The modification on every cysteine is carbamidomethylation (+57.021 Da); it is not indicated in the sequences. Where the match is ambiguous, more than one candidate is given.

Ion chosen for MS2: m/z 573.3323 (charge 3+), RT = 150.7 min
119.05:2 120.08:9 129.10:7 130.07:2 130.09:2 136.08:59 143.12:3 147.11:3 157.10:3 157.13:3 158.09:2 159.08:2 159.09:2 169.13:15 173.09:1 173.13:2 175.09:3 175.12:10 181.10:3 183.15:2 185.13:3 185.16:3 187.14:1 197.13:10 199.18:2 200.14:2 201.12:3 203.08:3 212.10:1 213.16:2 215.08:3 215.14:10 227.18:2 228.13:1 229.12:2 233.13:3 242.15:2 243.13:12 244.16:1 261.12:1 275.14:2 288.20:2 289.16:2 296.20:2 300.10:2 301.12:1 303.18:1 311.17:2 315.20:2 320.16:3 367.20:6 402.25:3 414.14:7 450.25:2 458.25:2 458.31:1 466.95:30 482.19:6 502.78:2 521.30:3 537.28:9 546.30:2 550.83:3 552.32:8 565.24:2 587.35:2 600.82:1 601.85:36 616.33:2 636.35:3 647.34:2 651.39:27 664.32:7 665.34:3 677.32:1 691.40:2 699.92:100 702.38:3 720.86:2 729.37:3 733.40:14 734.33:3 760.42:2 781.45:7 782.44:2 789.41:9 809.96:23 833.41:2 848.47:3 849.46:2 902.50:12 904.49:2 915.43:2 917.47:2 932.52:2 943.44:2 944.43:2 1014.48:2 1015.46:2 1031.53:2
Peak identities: y13 2+ (699.92); Y immonium (136.08); y11 2+ (601.85); y13 3+ (466.95); y12 2+ (651.39); y15 2+ (809.96); int PV-CO (169.13); y7-H2O (733.40); int PV (197.13); y1 (175.12); y10 2+ (552.32); y14 2+ (781.45); a2 (129.10); y7-H2O 2+ (367.20); b2 (157.10); y8 (848.47); int YP-CO (233.13); b3 (320.16); int VL-CO (185.16); y14 3+ (521.30); y4 (402.25); y3 (289.16); int PVV (296.20); y13-NH3 2+ (691.40); int VL (213.16); y1-NH3 (158.09); y9 2+ (502.78); int LGG (228.13); int YP (261.12)
Proposed peptide: VGYPVVVRPSYVLGGR - almost certain
Modified residues: none
Elemental formula: C80H128N22O20
Theoretical neutral mass: 1716.9675 Da
Neutral mass: 1716.975 Da
Residues whose order the peaks leave open: P9-V12

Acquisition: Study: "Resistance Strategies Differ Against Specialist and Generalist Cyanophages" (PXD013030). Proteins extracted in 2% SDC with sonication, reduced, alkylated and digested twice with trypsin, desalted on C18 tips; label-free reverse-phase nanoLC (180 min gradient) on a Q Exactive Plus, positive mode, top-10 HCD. Experimental condition: organism: Synechococcus; treatment: cyanophage infection. Proteins were digested with trypsin. MS/MS fragmentation: HCD.